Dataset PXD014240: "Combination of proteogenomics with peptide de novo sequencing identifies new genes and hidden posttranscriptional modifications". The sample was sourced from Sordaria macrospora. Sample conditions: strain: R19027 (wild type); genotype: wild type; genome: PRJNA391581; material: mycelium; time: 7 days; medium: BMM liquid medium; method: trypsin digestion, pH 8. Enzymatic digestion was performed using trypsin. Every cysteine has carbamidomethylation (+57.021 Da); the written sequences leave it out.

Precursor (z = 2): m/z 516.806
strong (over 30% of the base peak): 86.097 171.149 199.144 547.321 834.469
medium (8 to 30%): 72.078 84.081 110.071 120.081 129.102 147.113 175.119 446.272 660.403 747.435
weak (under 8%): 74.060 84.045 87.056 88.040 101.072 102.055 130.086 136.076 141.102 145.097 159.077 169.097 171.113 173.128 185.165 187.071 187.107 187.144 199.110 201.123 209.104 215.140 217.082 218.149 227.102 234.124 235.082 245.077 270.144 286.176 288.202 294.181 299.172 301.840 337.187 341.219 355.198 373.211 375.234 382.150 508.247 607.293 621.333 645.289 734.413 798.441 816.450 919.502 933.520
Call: VVSSITASLR - 99%
PTMs: none; Molecular formula: C44H81N13O15; Calculated mass: 1031.5975 Da; Share of listed intensity explained: 68%; From protein: Tubulin alpha chain (SMACR_08161, A0A8S8ZBB6); Position in protein: 143-152; Species: Sordaria macrospora; Stretches of unproven order: none
Interpreted peaks: 175.119 y1 | 288.202 y2 | 375.234 y3 | 446.272 y4 | 547.321 y5 | 660.403 y6 | 747.435 y7 | 834.469 y8 | 199.144 b2 | 286.176 b3 | 373.211 b4 | 816.450 y8-H2O | 355.198 b4-H2O | 171.149 a2 | 159.077 AS internal | 169.097 VS-H2O internal | 173.128 SI-CO internal | 187.107 VS internal | 187.144 IT-CO internal | 201.123 SI internal | 215.140 IT internal | 74.060 imm(T) | 86.097 imm(L/I)